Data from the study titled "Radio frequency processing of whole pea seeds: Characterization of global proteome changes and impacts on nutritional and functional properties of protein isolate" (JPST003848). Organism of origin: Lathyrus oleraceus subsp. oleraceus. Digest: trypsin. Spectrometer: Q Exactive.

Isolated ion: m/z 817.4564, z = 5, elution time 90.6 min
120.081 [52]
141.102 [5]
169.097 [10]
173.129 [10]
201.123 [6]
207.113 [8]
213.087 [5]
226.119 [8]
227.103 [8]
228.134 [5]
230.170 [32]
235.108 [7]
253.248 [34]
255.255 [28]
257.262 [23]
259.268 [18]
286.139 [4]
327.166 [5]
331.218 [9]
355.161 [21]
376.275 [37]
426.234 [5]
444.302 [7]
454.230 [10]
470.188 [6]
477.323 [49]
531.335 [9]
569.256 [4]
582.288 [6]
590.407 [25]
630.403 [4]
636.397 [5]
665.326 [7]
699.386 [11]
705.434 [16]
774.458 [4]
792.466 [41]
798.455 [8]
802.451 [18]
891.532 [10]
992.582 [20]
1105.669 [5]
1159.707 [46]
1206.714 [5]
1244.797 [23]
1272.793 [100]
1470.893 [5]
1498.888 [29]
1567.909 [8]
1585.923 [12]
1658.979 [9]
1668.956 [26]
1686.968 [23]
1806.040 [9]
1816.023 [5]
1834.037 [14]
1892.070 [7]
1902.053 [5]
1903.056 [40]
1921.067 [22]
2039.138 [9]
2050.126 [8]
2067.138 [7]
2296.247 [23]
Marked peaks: 120.08 immonium F | 141.10 internal PA-CO | 169.10 internal PA | 173.13 internal IS-CO | 201.12 internal IS | 207.11 internal FS-CO | 213.09 internal DP | 226.12 internal PAG | 227.10 internal PE | 228.13 internal VQ | 230.17 intact tag | 235.11 internal FS | 286.14 internal GEV | 331.22 b1 | 355.16 internal PAGE | 376.28 y1 | 444.30 b2 | 454.23 internal PAGEV | 477.32 y2 | 531.34 b3 | 582.29 internal PAGEVQ | 590.41 y3 | 630.40 b4 | 705.43 y4 | 774.46 y5-H2O | 792.47 y5 | 802.45 b6 | 891.53 y6 | 992.58 y7 | 1105.67 y8 | 1159.71 b7 | 1206.71 y9 | 1244.80 a8 | 1272.79 b8 | 1470.89 a10 | 1498.89 b10 | 1567.91 b11-H2O | 1585.92 b11 | 1658.98 a12 | 1668.96 b12-H2O | 1686.97 b12 | 1806.04 a13 | 1816.02 b13-H2O | 1834.04 b13 | 1921.07 b14 | 2050.13 b15-H2O | 2296.25 b17
Putative peptide: (+229.16)-TISVGDK(+229.16)LPESTFSFLDPAGEVQTITVSDLTK(+229.16) (99%)
Monoisotopic mass: 4082.2283 Da
Intensity explained: 79%
Bond coverage: 22 of 31
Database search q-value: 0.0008
Source protein: Glutaredoxin-dependent peroxiredoxin (KIW84_031438, A0A9D5AXF8)
Residues: 56-87
Peptide ends: one end was not made by the enzyme